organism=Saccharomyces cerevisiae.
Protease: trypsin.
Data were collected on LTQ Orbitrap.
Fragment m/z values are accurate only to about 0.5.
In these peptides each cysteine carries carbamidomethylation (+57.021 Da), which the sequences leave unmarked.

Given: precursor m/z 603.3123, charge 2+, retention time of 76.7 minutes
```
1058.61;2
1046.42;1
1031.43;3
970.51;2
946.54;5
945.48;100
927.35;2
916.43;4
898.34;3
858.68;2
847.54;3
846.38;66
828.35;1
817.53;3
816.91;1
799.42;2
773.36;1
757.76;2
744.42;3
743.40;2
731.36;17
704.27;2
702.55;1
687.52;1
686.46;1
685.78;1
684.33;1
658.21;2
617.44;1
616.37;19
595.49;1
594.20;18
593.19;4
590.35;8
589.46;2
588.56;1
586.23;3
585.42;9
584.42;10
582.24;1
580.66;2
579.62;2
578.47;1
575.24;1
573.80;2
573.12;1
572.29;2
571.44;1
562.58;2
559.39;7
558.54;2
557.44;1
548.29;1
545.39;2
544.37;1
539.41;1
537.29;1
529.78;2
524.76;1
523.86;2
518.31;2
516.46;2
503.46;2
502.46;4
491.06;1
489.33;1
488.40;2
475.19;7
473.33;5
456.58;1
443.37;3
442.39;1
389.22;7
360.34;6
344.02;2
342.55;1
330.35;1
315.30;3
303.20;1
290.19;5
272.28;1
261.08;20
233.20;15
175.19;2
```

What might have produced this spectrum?
FLVDDGGLVDR
Conf.: 0.99

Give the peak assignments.
945.48 (y9); 846.38 (y8); 261.08 (b2); 616.37 (y6); 594.20 (precursor-18^2+); 731.36 (y7); 233.20 (a2); 590.35 (b5); 475.19 (b4); 559.39 (y5); 389.22 (y3); 360.34 (b3); 290.19 (y2); 946.54 (y9 isotope); 473.33 (y9^2+); 916.43 (b9); 502.46 (y4); 817.53 (b8); 847.54 (y8 isotope); 1031.43 (b10); 529.78 (y10^2+); 704.27 (b7); 799.42 (b8-18); 617.44 (y6 isotope)

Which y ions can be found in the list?
y2, y3, y4, y5, y6, y7, y8, y9 and y10.

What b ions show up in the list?
b2, b3, b4, b5, b7, b8, b9 and b10.

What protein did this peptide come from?
eIF-2-alpha kinase activator GCN1 (GCN1, P33892), residues 1211 to 1221.